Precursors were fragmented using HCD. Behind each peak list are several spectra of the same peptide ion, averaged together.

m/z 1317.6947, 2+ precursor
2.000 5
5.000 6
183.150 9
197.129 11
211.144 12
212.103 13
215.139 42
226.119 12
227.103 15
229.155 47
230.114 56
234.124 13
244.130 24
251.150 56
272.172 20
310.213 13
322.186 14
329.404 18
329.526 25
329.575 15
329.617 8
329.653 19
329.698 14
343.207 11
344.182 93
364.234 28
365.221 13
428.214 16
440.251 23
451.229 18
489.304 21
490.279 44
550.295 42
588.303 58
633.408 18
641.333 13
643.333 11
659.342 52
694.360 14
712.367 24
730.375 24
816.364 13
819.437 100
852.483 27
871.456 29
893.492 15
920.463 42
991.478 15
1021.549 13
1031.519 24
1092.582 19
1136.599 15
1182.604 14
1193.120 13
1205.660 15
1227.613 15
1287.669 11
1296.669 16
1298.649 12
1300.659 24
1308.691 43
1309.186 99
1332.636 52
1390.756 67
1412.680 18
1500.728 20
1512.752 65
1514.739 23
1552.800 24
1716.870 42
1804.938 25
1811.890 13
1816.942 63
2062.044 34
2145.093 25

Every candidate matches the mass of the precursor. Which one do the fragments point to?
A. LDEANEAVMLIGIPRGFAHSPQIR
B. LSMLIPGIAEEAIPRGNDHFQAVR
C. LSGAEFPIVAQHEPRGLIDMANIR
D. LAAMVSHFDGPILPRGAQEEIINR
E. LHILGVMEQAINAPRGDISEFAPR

Answer: E

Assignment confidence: 99%
Interpreted peaks: 272.17 -> y2, 343.21 -> y3, 490.28 -> y4, 819.44 -> y7, 991.48 -> y9, 871.46 -> y16++, 251.15 -> b2, 364.23 -> b3, 633.41 -> b6, 893.49 -> b8, 1021.55 -> b9, 1092.58 -> b10, 1205.66 -> b11, 1390.76 -> b13, 2145.09 -> b20, 1227.61 -> y11-NH3, 1298.65 -> y12-NH3, 1412.68 -> y13-NH3, 1308.69 -> parent-H2O++, 1309.19 -> parent-NH3++